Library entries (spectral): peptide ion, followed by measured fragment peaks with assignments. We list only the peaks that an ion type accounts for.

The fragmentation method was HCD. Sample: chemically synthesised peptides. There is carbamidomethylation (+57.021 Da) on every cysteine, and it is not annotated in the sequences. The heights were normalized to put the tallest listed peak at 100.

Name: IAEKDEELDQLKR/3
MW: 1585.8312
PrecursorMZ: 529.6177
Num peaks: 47
157.134 24 a2
175.119 11 y1
185.129 29 b2
201.086 2 internal AE
264.169 8 y4-17^2
272.682 9 y4^2
303.214 8 y2
314.171 4 b3
330.195 10 y5^2
373.173 2 internal EKD
386.738 19 y6^2
408.193 4 b7^2
416.298 11 y3
425.230 3 y10^3
444.206 2 internal AEKD
451.259 5 y7^2
464.738 2 b8^2
468.245 13 y11^3
491.924 61 y12^3
506.773 2 y8-18^2
515.780 7 y8^2
522.250 6 b9^2
523.615 19 prec-18^3
523.947 22 prec-17^3
527.331 3 y4-17
544.358 16 y4
557.294 4 b5
564.288 2 y9-18^2
573.295 23 y9^2
586.279 2 b10^2
628.334 2 y10-18^2
628.829 4 y10-17^2
637.341 35 y10^2
659.384 24 y5
686.335 4 b6
692.858 20 y11-18^2
701.863 73 y11^2
728.377 7 y12-18^2
728.874 9 y12-17^2
737.381 100 y12^2
772.469 6 y6
815.379 19 b7
901.504 2 y7
928.466 3 b8
1030.561 2 y8
1043.496 6 b9
1145.586 5 y9
P(correct): 0.99